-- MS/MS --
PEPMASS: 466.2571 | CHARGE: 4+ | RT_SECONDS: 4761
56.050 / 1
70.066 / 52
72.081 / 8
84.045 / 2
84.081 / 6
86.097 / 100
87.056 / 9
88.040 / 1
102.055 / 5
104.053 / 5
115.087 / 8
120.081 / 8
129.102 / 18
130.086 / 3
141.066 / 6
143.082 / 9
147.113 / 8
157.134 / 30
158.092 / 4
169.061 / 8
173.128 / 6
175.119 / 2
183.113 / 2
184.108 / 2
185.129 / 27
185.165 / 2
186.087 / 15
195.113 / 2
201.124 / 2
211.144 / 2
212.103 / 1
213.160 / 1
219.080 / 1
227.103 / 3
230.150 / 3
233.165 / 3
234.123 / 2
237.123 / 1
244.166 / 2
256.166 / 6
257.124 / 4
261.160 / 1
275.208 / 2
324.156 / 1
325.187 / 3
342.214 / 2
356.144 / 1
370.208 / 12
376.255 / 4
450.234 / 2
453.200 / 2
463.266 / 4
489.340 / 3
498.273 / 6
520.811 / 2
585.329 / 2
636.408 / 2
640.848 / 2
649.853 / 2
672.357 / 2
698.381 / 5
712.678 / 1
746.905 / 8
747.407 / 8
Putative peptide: LAANPPEEFKEFLTKK (high)
Chemical formula: C87H136N20O25
Calculated mass: 1860.9985 Da
Precursor mass error: +0.4 ppm
Matched intensity: 86%
Backbone bonds with an ion: 12 of 15
From protein: GST N-terminal domain-containing protein (CNAG_00139, J9VG04)
Protein's organism: Cryptococcus neoformans
Stretches of unproven order: L1-A2, F9-E11
Ions assigned:
* 86.097 = immonium L/I
* 70.066 = immonium P
* 157.134 = a2
* 185.129 = b2
* 129.102 = y1-H2O
* 186.087 = internal-AN
* 370.208 = b4
* 87.056 = immonium N
* 143.082 = internal-AA
* 147.113 = y1
* 115.087 = internal-AA-CO
* 747.407 = y12^2+ M+1
* 120.081 = immonium F
* 746.905 = y12^2+
* 498.273 = y12^3+
* 84.081 = immonium K-NH3
* 256.166 = b3
* 698.381 = y11^2+
* 102.055 = immonium E
* 257.124 = internal-AAN
* 158.092 = internal-AN-CO
* 376.255 = y3
* 233.165 = internal-FL-CO
* 130.086 = y1-NH3
* 230.150 = internal-TK
* 489.340 = y4
* 227.103 = internal-PE
* 585.329 = y9^2+
* 450.234 = b5-NH3
* 184.108 = internal-NP-CO
* 636.408 = y5
* 520.811 = y8^2+
* 342.214 = a4
* 453.200 = internal-PPEE
* 195.113 = internal-PP
* 84.045 = immonium E-H2O
* 275.208 = y2
* 640.848 = y10-H2O^2+
* 649.853 = y10^2+
* 212.103 = internal-NP
* 324.156 = internal-PPE
* 356.144 = internal-PEE
* 261.160 = internal-FL

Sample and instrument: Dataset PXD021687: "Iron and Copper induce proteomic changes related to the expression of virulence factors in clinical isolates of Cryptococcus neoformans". The sample is from Cryptococcus neoformans VNI. Experimental condition: strain: clinical isolate 2807 (VNI); material: cytoplasmic protein extract of yeast cells; medium: minimal medium. The peptides result from digestion with trypsin. MS instrument: Q Exactive HF.